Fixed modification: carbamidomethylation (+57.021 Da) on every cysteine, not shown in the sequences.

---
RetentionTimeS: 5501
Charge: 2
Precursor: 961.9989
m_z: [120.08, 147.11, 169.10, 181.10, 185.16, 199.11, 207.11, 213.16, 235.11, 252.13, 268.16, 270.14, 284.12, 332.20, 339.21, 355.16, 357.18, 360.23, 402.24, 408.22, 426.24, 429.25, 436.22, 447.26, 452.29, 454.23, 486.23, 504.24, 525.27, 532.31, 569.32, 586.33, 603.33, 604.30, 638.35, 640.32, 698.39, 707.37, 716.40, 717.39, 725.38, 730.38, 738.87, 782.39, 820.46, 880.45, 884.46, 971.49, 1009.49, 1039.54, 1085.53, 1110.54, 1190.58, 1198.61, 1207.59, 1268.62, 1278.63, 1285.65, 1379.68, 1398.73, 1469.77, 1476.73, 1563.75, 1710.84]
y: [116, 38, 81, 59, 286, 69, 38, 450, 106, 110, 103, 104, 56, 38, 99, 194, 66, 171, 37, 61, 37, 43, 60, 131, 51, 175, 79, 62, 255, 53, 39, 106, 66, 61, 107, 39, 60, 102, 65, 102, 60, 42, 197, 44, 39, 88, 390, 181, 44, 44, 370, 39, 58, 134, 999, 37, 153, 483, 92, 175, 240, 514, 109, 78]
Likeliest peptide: DAPAVAISINSPGGSPVQSR
Match confidence: 0.99
Mods: none
Precursor error: -1.3 ppm
Intensity explained: 39%
Bonds covered: 11 of 19
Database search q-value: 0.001
Precursor neutral mass: 1921.983 Da
Stretches of unproven order: D1-P3, P12-G13, G14-S15, P16-R20
Fragment matches: int PAV at 268.16, b3 at 284.12, b4 at 355.16, b5-H2O at 436.22, int PAVAI at 452.29, b5 at 454.23, b6 at 525.27, y5 at 586.33, b7 at 638.35, b8-H2O at 707.37, b8 at 725.38, y7 at 730.38, y9 at 884.46, y10 at 971.49, b11 at 1039.54, y11 at 1085.53, y12 at 1198.61, y13-NH3 at 1268.62, y13 at 1285.65, y14 at 1398.73, y15 at 1469.77
Another precursor seems to contribute: IVFSPTAPTEYNASLNAK/2 at m/z 962.00, with y1 at 147.11, b2 at 213.16, b3 at 360.23, b4 at 447.26, y5 at 532.31, b7 at 716.40, y7 at 717.39, y8 at 880.45, y9 at 1009.49, y10 at 1110.54, y11 at 1207.59, y12 at 1278.63, y13 at 1379.68, y14 at 1476.73, y15 at 1563.75, y16 at 1710.84

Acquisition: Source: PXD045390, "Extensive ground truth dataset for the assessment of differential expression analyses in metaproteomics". Protease: trypsin. Tandem mass spectra were obtained on Orbitrap Exploris 480 by means of HCD fragmentation.